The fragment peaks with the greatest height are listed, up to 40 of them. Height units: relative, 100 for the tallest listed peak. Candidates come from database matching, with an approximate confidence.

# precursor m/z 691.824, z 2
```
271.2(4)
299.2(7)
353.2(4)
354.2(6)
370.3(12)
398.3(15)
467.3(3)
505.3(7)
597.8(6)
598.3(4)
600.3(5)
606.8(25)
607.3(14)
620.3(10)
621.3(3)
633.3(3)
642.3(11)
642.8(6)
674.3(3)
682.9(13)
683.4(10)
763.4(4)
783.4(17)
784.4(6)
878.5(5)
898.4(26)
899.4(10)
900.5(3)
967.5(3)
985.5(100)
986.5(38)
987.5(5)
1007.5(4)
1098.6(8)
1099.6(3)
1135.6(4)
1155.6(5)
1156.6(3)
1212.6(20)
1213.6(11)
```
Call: VAGGLSDYDEQTK
Certainty: confident
Mods: none
Monoisotopic mass: 1381.6361 Da
Intensity explained: 85%
Bond coverage: 11 of 12
Protein match: Extracellular solute-binding protein, family 5 (Blon_2419, B7GP78)
Residues: 514-526
Peak assignments: 985.5 -> y8, 986.5 -> y8 iso1, 898.4 -> y7, 606.8 -> y11^2, 1212.6 -> y11, 783.4 -> y6, 398.3 -> b5, 682.9 -> parent-H2O^2, 370.3 -> a5, 1213.6 -> y11 iso1, 642.3 -> y12^2, 899.4 -> y7 iso1, 620.3 -> y5, 1098.6 -> y9, 505.3 -> y4, 784.4 -> y6 iso1, 597.8 -> y11-H2O^2, 600.3 -> b7, 878.5 -> b9, 1155.6 -> y10, 1007.5 -> b10, 1135.6 -> b11, 763.4 -> b8, 1099.6 -> y9 iso1, 467.3 -> b6-H2O, 621.3 -> y5 iso1, 633.3 -> y12-H2O^2, 1156.6 -> y10 iso1, 967.5 -> y8-H2O

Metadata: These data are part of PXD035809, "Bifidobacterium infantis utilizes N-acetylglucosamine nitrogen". Species listed for the study: Bifidobacterium longum subsp. infantis and Bifidobacterium longum subsp. infantis ATCC 15697 = JCM 1222 = DSM 20088. Sample conditions: strain: ATCC 15697 (UMA 272); material: cells; medium: modified MRS with L-cysteine 0.03% only; time: mid-exponential phase. Proteolysis was carried out with trypsin. The experiment used Orbitrap Fusion as its mass spectrometer. Fragment m/z values are accurate only to about 0.5.